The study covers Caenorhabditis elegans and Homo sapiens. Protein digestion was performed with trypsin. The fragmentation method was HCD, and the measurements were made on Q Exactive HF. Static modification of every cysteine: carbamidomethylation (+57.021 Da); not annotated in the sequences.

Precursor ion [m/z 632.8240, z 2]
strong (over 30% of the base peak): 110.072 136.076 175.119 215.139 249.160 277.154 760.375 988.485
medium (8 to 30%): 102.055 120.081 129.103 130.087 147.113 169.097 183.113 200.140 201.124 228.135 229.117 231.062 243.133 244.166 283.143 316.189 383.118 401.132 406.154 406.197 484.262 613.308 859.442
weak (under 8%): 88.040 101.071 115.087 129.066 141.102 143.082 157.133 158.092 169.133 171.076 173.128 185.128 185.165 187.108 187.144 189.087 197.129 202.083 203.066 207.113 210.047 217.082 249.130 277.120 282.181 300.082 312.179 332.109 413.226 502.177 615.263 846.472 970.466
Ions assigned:
mz,ion
102.055,Imm-E
110.072,Imm-H
120.081,Imm-F
136.076,Imm-Y
158.092,y1-NH3+
175.119,y1+
201.124,internal EV-CO
215.139,internal IE-CO
229.117,internal EV
243.133,internal IE
249.160,a2+
277.120,internal FE
277.154,b2+
312.179,y2+
406.197,b3+
413.226,y3+
484.262,y4+
613.308,y5+
760.375,y6+
859.442,y7+
970.466,y8-H2O+
988.485,y8+
Best candidate: YIEVFEATHR (prob. 0.99)
Calculated monoisotopic mass: 1263.6248 Da
Intensity explained: 64%
Bond coverage: 8 of 9
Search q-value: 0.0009
From protein: RRM domain-containing protein (hrpf-1, Q9BIB7)
Position in protein: 192-201
Organism: Caenorhabditis elegans
Residues the ladder does not order: Y1-I2